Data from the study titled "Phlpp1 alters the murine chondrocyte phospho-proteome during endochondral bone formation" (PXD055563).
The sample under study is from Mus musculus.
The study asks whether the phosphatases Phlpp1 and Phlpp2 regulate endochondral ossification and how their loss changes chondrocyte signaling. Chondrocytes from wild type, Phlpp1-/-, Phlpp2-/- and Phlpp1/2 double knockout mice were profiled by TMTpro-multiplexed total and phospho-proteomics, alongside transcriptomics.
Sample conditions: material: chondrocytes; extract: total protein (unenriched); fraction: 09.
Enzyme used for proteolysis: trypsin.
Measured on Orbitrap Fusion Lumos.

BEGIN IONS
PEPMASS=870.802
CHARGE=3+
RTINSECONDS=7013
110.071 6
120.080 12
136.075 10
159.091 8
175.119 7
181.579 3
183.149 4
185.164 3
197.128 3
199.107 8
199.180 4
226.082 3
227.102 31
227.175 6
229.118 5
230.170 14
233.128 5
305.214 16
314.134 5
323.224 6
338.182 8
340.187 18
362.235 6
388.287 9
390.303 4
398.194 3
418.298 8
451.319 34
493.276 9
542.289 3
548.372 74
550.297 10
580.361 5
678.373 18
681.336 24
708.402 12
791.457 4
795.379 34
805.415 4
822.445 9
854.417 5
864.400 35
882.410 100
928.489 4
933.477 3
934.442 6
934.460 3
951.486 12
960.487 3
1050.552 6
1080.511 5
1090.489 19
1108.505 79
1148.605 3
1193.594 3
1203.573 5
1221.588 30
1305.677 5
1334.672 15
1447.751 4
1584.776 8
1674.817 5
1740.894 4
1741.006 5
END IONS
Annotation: {"y1 +K[+304.2071]": 451.32, "y2 +P": 548.37, "y3 +C[+57.0215]": 708.40, "y4 +N": 822.45, "y5 +E": 951.49, "y6 +V": 1050.55, "b1 +[+304.2071]-G": 362.24, "b2 +M": 493.28, "b3 +G": 550.30, "b4 +M": 681.34, "b5 +N": 795.38, "b6 +S": 882.41, "b8 +PE": 1108.51, "b9 +L": 1221.59, "b10 +L": 1334.67, "b11 +L": 1447.75, "y4-NH3": 805.42, "y5-H2O": 933.48, "y5-NH3": 934.46, "b6-H2O": 864.40, "b8-H2O": 1090.49, "b9-H2O": 1203.57, "a6": 854.42, "a8": 1080.51, "a9": 1193.59, "int(PE-CO)": 199.11, "int(LL-CO)": 199.18, "int(PE)": 227.10, "int(LL)": 227.18, "int(VE)": 229.12, "int(SPE)": 314.13, "int(PEL)": 340.19, "whole tag": 305.21}
Matches:
1. [+304.2071]-GMGMNSPELLLLVENC[+57.0215]PK[+304.2071] 99%
Formula: C101[13C]14H194N24[15N]4O33S3 | Share of listed intensity explained: 77% | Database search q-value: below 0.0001 | Source protein: Symplekin (Sympk, Q80X82) | Location: 833-850 | Organism: Mus musculus | Measured neutral mass: 2609.384 Da | Order not fixed by the main ion series: P7-E8